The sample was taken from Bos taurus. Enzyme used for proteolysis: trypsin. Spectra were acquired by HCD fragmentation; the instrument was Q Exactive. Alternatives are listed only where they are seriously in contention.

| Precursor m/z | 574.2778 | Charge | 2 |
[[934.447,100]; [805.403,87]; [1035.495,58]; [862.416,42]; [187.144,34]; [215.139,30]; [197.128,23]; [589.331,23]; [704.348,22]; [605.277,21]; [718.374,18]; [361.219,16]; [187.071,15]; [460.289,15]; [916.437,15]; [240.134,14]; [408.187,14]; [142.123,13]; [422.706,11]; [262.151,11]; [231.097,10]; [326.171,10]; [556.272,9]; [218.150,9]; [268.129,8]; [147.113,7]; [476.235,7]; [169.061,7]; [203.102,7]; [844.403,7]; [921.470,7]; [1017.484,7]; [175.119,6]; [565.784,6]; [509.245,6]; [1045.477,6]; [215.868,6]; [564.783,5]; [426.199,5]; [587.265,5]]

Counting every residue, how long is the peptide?
It has 11 residues.

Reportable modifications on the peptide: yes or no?
Nope.

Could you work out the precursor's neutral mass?
The neutral mass is 1146.541 Da, from (m/z − 1.00728) × 2.

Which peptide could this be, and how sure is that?
EGVGTVEEEAK
Confidence in the match: 0.99

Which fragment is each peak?
147.11 is y(1) | 169.06 is b(2)-H2O | 187.07 is b(2) | 218.15 is y(2) | 268.13 is b(3)-H2O | 422.71 is y(8)-H2O++ | 426.20 is b(5)-H2O | 476.24 is y(4) | 587.27 is y(5)-H2O | 605.28 is y(5) | 704.35 is y(6) | 844.40 is y(8)-H2O | 862.42 is y(8)
Likely co-fragmented peptide: ITESEEVVSR [z=2] - 175.12 is y(1) | 215.14 is b(2) | 262.15 is y(2) | 361.22 is y(3) | 460.29 is y(4) | 589.33 is y(5) | 718.37 is y(6) | 805.40 is y(7) | 934.45 is y(8) | 1035.50 is y(9)